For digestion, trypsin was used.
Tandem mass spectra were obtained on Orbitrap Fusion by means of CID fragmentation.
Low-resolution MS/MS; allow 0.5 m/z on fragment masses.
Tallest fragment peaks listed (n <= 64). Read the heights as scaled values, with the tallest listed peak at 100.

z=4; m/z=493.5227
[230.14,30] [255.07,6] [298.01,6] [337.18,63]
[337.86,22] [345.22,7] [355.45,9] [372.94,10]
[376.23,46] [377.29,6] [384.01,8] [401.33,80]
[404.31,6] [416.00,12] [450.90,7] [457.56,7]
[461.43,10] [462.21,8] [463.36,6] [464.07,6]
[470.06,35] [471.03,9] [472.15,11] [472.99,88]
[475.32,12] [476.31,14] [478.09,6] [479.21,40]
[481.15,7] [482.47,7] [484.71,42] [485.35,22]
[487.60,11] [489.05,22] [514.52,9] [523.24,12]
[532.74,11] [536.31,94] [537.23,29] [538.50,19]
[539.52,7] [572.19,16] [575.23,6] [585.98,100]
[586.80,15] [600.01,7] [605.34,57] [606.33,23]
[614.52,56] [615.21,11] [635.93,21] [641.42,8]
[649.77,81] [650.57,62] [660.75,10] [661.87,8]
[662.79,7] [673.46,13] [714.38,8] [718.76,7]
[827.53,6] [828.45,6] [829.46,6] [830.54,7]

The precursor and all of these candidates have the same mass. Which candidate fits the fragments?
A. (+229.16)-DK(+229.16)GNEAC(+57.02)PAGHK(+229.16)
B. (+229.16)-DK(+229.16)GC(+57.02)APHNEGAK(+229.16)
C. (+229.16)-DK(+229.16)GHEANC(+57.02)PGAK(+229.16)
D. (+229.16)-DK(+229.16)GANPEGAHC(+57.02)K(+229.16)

D: (+229.16)-DK(+229.16)GANPEGAHC(+57.02)K(+229.16).

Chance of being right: 99%
Annotated peaks: 376.23 y1 +K(+229.16), 536.31 y2 +C(+57.02), 673.46 y3 +H, 372.94 y4^2 +A, 401.33 y5^2 +G, 514.52 y7^2 +PE, 345.22 b1 +(+229.16)-D, 830.54 b4 +K(+229.16)GA, 416.00 b4^2, 472.99 b5^2 +N, 585.98 b7^2 +PE, 614.52 b8^2 +G, 649.77 b9^2 +A, 532.74 b11^3 +HC(+57.02), 489.05 prec-H2O^4, 377.29 y1+i, 537.23 y2+i